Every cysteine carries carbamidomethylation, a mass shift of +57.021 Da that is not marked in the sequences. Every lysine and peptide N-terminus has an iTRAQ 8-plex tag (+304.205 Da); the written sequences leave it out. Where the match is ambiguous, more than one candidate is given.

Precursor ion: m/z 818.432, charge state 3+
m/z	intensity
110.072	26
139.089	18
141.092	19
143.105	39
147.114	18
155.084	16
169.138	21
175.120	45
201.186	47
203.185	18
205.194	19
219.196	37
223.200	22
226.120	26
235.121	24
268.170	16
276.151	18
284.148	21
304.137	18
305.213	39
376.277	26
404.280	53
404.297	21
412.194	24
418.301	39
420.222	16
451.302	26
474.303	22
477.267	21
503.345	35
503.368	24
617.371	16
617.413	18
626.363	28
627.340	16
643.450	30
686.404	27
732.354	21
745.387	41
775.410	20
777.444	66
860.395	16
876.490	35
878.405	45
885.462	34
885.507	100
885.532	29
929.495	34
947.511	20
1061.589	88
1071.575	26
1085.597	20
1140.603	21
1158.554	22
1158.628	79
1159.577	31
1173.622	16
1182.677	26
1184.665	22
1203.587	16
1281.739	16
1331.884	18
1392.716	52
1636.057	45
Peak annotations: 110.072 immonium H; 175.120 y1; 305.213 tag ion; 404.280 b1; 412.194 int. PWQ; 474.303 y4; 503.345 b2; 876.490 b6; 885.507 y7; 947.511 b7; 1061.589 b8; 1071.575 y8; 1140.603 b9-H2O; 1158.628 b9; 1392.716 y11
Suggested sequence: VVGGCVANPHSWPWQVSLR (prob. 99%)
Modified residues: only the fixed ones; Calculated monoisotopic mass: 2452.2741 Da; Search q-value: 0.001; From protein: Plasminogen (PLG, A0ABI7ZLQ3); Organism: Felis catus; Measured neutral mass: 2452.274 Da

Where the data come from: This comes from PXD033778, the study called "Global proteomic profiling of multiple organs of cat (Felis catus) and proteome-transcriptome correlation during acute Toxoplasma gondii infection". The material is from Felis catus. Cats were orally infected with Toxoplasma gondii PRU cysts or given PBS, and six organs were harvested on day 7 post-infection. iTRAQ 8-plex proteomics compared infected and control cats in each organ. Sample details: time: 7 days post-infection. The protease here was trypsin. Instrument = TripleTOF 5600.